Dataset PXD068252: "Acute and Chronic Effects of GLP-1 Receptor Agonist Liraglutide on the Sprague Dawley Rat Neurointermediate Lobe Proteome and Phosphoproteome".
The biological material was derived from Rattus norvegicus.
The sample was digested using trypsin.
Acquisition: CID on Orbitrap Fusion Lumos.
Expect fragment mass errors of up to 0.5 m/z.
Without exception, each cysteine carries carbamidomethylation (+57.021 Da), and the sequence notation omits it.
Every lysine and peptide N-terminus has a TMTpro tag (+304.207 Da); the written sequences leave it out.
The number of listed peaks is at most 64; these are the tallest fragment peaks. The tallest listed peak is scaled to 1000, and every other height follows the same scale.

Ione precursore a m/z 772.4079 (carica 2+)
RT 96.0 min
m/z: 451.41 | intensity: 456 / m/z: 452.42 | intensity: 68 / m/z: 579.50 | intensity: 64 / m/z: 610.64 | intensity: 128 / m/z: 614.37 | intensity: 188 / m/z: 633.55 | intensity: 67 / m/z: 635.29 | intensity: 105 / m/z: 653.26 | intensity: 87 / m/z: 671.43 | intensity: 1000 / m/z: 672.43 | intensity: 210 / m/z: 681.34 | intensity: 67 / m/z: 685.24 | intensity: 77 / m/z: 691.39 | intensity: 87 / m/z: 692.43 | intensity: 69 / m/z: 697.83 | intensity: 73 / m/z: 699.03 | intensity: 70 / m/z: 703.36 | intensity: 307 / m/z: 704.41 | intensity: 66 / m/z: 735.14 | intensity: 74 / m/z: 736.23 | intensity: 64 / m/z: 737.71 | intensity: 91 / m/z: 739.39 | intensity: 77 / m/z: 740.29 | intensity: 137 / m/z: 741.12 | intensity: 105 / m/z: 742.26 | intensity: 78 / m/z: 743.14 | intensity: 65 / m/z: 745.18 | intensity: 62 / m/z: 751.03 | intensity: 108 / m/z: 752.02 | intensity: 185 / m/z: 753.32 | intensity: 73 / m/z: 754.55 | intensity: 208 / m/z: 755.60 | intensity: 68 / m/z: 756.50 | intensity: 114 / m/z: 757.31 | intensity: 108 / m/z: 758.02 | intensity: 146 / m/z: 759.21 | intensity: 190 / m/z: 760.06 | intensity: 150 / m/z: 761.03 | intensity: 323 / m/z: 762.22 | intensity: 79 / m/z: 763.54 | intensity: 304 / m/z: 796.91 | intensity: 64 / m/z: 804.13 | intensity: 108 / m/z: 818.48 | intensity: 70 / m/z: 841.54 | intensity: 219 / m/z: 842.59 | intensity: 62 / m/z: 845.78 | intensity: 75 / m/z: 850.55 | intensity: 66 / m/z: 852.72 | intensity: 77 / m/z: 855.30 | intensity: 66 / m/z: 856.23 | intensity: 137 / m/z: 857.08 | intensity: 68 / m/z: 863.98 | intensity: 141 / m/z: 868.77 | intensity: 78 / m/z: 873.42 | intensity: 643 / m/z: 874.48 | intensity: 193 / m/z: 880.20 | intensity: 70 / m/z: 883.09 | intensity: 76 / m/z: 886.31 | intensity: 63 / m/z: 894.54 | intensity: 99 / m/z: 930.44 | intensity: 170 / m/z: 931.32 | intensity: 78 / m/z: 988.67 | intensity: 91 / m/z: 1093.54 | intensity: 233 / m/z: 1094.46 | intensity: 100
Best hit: YGCTSGYK
Chance of being right: 0.90
Could also be: none found
PTMs: only the fixed ones
Calculated monoisotopic mass: 1542.7998 Da
Precursor mass error: +1.0 ppm
Matched intensity: 41%
Bond coverage: 4 of 7
Observed mass: 1542.801 Da
Stretches of unproven order: Y1-C3, T4-S5
Peaks accounted for: 451.41 -> y1, 452.42 -> y1 13C, 614.37 -> y2, 671.43 -> y3, 672.43 -> y3 13C, 685.24 -> b3, 763.54 -> p-H2O++, 873.42 -> b5, 874.48 -> b5 13C, 930.44 -> b6, 931.32 -> b6 13C, 1093.54 -> b7, 1094.46 -> b7 13C